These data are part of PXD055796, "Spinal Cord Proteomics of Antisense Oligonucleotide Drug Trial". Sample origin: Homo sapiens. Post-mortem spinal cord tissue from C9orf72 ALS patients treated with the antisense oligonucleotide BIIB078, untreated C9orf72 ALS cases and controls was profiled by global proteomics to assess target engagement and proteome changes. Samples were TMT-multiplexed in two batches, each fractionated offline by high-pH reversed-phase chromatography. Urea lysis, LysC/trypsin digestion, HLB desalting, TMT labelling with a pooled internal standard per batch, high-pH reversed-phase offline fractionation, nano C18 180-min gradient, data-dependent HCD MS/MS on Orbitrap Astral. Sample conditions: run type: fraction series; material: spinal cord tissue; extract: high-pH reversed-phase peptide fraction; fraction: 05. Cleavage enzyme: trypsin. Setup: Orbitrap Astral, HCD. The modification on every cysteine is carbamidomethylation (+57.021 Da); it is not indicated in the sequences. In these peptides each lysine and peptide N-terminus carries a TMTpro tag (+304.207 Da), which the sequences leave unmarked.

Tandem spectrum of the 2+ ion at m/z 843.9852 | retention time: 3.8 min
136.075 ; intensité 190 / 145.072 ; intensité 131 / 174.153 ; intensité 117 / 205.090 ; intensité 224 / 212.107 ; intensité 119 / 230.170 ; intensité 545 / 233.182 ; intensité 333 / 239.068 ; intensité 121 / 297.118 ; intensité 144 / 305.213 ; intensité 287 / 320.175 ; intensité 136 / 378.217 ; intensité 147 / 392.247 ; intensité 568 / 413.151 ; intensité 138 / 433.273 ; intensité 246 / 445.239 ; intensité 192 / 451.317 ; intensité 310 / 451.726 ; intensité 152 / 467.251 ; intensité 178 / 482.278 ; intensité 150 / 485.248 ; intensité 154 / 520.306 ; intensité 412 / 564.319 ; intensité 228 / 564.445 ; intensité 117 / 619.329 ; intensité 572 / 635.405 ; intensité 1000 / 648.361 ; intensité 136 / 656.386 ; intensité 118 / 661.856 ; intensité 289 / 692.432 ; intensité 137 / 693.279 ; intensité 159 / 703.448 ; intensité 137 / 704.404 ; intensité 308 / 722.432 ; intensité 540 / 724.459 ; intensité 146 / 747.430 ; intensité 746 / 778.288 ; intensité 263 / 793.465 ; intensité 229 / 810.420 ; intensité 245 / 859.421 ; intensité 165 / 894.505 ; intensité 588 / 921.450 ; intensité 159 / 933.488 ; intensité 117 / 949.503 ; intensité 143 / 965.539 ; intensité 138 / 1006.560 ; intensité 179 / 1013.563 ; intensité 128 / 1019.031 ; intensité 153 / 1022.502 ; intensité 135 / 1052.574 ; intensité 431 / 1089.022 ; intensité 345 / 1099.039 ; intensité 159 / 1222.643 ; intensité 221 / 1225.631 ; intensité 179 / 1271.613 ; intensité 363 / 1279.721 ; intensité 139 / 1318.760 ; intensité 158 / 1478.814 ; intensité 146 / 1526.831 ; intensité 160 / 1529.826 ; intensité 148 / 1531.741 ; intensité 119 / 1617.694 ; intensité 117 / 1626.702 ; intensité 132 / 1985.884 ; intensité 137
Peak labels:
m/z 451.32: y1
m/z 635.41: y3
m/z 722.43: y4
m/z 793.47: y5
m/z 392.25: b1
m/z 520.31: b2
m/z 648.36: b3
m/z 747.43: b4
m/z 894.51: b5
m/z 965.54: b6
m/z 1052.57: b7
m/z 305.21: whole tag
Plausible peptides:
1. SQQVFASPSK [99%]
Molecular formula: C63[13C]14H125N15[15N]4O22 | Cleavages seen: 8 of 9 | Source protein: Uncharacterized protein KIAA0930 (KIAA0930, Q6ICG6) | Position in protein: 137-146 | Organism: Homo sapiens | Stretches of unproven order: P8-S9